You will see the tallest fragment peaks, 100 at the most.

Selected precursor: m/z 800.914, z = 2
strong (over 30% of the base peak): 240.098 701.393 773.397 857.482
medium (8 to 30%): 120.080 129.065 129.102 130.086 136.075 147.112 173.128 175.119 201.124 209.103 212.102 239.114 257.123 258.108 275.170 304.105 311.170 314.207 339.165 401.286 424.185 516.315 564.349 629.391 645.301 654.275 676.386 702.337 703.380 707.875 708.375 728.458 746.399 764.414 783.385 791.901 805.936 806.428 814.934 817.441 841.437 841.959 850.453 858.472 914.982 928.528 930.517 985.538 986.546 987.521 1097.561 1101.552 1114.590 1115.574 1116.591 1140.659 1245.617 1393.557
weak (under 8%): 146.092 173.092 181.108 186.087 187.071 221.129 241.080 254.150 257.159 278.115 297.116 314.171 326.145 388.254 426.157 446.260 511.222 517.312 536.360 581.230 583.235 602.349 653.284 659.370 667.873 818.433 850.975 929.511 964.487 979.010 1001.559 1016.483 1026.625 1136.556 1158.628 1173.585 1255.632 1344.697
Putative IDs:
1. QQVEDALASGGIE[+14.0157]AAK [fairly high, 85%]
PTMs: methylation on E13
Elemental formula: C67H113N19O26
Intensity explained: 21%
Bond coverage: 10 of 15
Marked peaks: [(240.098, "b2-NH3"), (129.102, "y1-H2O"), (817.441, "y9"), (746.399, "y8"), (791.901, "precursor-H2O 2+"), (339.165, "b3-NH3"), (201.124, "y2-NH3"), (1245.617, "y13"), (930.517, "y10"), (257.123, "b2"), (147.112, "y1"), (239.114, "b2-H2O"), (130.086, "y1-NH3"), (654.275, "b6-NH3"), (1116.591, "y12"), (1344.697, "y14"), (1001.559, "y11"), (583.235, "b5-NH3"), (659.370, "y7"), (653.284, "b6-H2O"), (602.349, "y6")]

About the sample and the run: The sample was obtained from Maribacter sp. MAR_2009_72. The study asks how particle-associated Maribacter strains degrade laminarin without a canonical polysaccharide utilization locus. Maribacter sp. MAR_2009_72 was grown on limiting casamino acids alone or with added laminarin, glucose or galactose, in triplicate cultures, and whole-cell proteomes were compared. Sample conditions: strain: MAR_2009_72 (DSM 29384); material: cells; medium: HaHa_100V with 0.3 g/L casamino acids; treatment: galactose; dose: 2 g/L; time: harvest at OD600 0.25. The protease here was trypsin. The spectra come from Q Exactive HF, and fragmentation was by HCD.